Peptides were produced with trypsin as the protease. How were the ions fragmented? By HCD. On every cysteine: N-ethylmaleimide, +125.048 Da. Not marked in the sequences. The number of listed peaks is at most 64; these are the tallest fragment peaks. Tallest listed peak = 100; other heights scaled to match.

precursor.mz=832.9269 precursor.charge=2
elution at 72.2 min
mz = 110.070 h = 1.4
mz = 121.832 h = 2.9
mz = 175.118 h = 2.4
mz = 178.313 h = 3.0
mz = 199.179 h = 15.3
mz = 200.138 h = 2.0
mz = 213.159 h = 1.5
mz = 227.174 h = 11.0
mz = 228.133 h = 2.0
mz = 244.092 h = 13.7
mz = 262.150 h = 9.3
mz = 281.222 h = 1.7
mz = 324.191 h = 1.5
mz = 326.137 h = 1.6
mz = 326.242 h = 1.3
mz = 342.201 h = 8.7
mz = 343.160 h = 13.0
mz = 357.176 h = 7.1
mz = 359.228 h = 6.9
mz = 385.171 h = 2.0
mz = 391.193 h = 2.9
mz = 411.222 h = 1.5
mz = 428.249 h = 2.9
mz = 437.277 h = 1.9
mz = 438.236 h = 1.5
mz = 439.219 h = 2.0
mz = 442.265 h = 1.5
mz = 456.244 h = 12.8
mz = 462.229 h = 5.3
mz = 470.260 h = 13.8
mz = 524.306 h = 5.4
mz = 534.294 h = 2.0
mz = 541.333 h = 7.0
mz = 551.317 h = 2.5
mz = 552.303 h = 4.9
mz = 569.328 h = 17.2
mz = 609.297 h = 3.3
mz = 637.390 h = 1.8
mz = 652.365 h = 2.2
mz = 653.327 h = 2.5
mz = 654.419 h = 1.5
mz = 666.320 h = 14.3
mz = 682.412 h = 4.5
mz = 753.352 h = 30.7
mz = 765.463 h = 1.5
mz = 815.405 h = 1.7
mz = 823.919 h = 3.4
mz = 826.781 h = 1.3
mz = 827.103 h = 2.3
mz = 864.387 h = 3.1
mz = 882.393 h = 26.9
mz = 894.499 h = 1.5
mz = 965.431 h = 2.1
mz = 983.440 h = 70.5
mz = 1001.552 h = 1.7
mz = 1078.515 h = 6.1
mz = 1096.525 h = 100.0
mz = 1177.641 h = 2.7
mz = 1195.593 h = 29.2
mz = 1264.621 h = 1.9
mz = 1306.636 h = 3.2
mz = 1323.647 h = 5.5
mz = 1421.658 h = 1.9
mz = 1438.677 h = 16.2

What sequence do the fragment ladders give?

The 2+ precursor ion, m/z 832.9269, has neutral mass 1663.839 Da.

Reading from the C-terminal end, the y series starts at water plus a proton (19.018):
y1 175.118: +156.100 = R
y2 262.150: +87.032 = S
y3 391.193: +129.043 = E
y4 462.229: +71.036 = A
y5 609.297: +147.068 = F
y6 666.320: +57.023 = G
y7 753.352: +87.032 = S
y8 882.393: +129.041 = E
y9 983.440: +101.047 = T
y10 1096.525: +113.085 = L/I
y11 1195.593: +99.068 = V
y12 1323.647: +128.054 = Q
y13 1438.677: +115.030 = D
Gap from the last y ion to MH+: 226.17 = possibly L/I + L/I

The b series goes from the N-terminus, and its starting value is a proton (1.007):
b2 227.174: +226.167 = possibly L/I + L/I
b3 342.201: +115.027 = D
b4 470.260: +128.059 = Q
b5 569.328: +99.068 = V
b6 682.412: +113.084 = L/I

What the steps support is [226.167 Da]DQVLTESGFAESR; they leave the rest open. L stands for leucine or isoleucine, which have the same mass.

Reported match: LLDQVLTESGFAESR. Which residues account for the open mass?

Gap 226.167 -> LL (226.168)
The whole peptide comes to 1663.842 Da, against 1663.839 measured.

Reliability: 99%
Labelled peaks: 175.118 y1 | 199.179 a2 | 200.138 internal QV-CO | 213.159 internal VL | 227.174 b2 | 228.133 internal QV | 244.092 internal DQ | 262.150 y2 | 324.191 b3-H2O | 342.201 b3 | 343.160 internal DQV | 357.176 internal LDQ | 391.193 y3 | 442.265 a4 | 456.244 internal LDQV | 462.229 y4 | 470.260 b4 | 541.333 a5 | 551.317 b5-H2O | 552.303 b5-NH3 | 569.328 b5 | 609.297 y5 | 653.327 y12-H2O²⁺ | 654.419 a6 | 666.320 y6 | 682.412 b6 | 753.352 y7 | 823.919 precursor-H2O²⁺ | 864.387 y8-H2O | 882.393 y8 | 894.499 b8-H2O | 965.431 y9-H2O | 983.440 y9 | 1078.515 y10-H2O | 1096.525 y10 | 1195.593 y11 | 1323.647 y12 | 1421.658 y13-NH3 | 1438.677 y13